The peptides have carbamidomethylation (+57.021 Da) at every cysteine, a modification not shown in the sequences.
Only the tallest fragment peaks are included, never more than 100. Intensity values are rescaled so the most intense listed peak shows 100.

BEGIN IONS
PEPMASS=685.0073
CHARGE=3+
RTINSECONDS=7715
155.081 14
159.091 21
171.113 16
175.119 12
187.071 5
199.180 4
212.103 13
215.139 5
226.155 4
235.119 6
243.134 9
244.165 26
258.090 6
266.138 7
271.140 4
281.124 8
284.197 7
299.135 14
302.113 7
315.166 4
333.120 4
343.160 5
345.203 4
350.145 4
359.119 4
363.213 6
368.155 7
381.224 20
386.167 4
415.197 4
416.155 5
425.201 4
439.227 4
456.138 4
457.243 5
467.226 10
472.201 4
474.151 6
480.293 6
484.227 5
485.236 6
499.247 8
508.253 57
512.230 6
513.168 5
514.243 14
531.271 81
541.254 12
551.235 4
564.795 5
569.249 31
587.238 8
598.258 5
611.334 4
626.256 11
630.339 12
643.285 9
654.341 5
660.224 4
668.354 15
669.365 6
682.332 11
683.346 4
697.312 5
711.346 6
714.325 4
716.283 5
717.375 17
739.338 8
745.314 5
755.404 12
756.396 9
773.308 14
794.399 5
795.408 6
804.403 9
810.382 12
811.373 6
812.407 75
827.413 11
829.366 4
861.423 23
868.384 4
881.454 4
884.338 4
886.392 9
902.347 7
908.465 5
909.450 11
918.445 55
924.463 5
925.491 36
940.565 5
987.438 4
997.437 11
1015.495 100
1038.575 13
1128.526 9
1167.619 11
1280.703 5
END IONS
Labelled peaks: 159.09 Imm-W, 171.11 b2+, 226.16 y2-H2O+, 244.17 y2+, 284.20 int ILG, 315.17 int LGSG, 333.12 int GSGM, 359.12 int GEGD, 363.21 y3-H2O+, 381.22 y3+, 415.20 int DWL, 472.20 b5+, 480.29 y4+, 611.33 y5+, 668.35 y6+, 745.31 a7+, 773.31 b7+, 794.40 y8-H2O+, 812.41 y8+, 868.38 b8-H2O+, 886.39 b8+, 908.47 y9-NH3+, 925.49 y9+, 1038.58 y10+, 1128.53 b10+, 1167.62 y11+, 1280.70 y12+
Call: IGEGDDWLEILGSGMVHPK (very high)
Mods: none
Monoisotopic mass: 2051.9986 Da
Precursor mass error: +0.7 ppm
Source protein: Phenylalanine--tRNA ligase alpha subunit (pheS, Q5LMG9)
Protein positions: 275-293
Taxon: Ruegeria pomeroyi
Observed mass: 2052.000 Da
Order not fixed by the main ion series: I1-G2, E3-D5, D6-W7, G12-S13, P18-K19

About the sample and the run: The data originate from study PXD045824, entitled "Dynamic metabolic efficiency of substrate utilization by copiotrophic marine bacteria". Species in the dataset: Alteromonas macleodii and Ruegeria pomeroyi DSS-3. Sample conditions: strain: DSS-3; material: cells; medium: glucose + acetate. The sample was digested using trypsin. Spectra from Orbitrap Fusion.